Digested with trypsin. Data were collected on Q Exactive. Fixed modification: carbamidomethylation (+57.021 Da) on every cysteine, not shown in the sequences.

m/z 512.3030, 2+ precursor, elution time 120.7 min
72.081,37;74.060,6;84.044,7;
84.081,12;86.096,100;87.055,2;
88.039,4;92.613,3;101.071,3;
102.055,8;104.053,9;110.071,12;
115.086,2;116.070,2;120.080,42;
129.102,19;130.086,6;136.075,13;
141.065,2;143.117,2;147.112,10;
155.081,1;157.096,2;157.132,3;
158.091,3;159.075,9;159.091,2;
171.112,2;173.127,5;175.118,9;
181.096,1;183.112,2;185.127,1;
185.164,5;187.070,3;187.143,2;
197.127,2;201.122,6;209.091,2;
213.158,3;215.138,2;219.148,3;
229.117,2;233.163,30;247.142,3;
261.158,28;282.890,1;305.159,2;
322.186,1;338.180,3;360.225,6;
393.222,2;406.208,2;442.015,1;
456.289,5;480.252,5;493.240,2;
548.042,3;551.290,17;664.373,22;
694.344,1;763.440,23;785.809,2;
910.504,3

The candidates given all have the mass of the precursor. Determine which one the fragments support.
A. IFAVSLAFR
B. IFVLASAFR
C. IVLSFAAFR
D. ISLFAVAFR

Which one? B, IFVLASAFR.

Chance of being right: 99%
Labelled peaks:
- 72.081: imm(V)
- 86.096: imm(L/I)
- 120.080: imm(F)
- 141.065: int. AS-H2O
- 157.132: int. LA-CO
- 158.091: y1-NH3
- 159.075: int. AS
- 175.118: y1
- 185.127: int. LA
- 185.164: int. VL-CO
- 213.158: int. VL
- 219.148: int. FV-CO
- 233.163: a2
- 247.142: int. FV
- 261.158: b2
- 305.159: y2-NH3
- 322.186: y2
- 360.225: b3
- 393.222: y3
- 480.252: y4
- 551.290: y5
- 664.373: y6
- 763.440: y7
- 910.504: y8